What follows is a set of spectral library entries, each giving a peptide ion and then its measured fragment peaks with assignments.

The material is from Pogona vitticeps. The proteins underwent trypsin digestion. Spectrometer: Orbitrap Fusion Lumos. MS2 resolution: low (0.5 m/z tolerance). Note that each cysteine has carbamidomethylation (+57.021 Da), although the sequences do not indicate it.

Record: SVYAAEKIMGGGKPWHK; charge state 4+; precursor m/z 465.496
159.32 991 W immonium
187.35 238
207.33 383
235.28 275
284.40 146 y4++ or y2
434.10 170 y8++
442.51 132
457.09 119
461.98 112
474.62 156
480.66 426 y13+++
498.32 254
499.54 156
504.37 657 y14+++
513.41 109
546.70 118
549.36 140 y4-H2O
552.53 281
555.79 148 y10++
558.74 840 y15+++
567.35 401 y4
611.19 108
620.12 317 y11++
647.12 118 b13++
655.96 117
676.44 121
682.60 121
684.67 257 y12++
691.64 123
711.15 166 y13-H2O++
720.19 999 y13++
746.61 128 y14-H2O++
755.63 674 y14++
764.18 126
773.14 148
851.43 130
866.51 393 y8
872.50 122
997.53 423 y9
1110.58 210 y10
Chance of being right: 0.99

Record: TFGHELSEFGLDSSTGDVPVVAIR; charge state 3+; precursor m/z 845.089
343.36 175 b6++
595.69 179
654.45 999 y6
667.31 343 b12++ or b6-H2O
685.38 310 b6
710.87 205 b13++
713.46 180
731.84 249
753.38 341 y7
755.56 213
763.00 253
772.24 175 b7
789.49 238
791.53 175
818.96 251
827.26 362
853.57 186
868.65 270 y8
887.01 179
901.43 406 b8
910.06 680
918.85 219
925.57 806 y9
959.57 631
970.55 178
984.72 263
1023.70 404
1026.61 661 y10
1030.43 179 b9-H2O
1048.54 347 b9
1070.16 183
1077.63 265
1087.53 195 b10-H2O
1104.09 210
1105.45 573 b10
1113.50 341 y11
1200.62 309 y12 or b11-H2O
1218.62 303 b11
1315.74 280 y13
1333.65 223 b12
Chance of being right: 0.99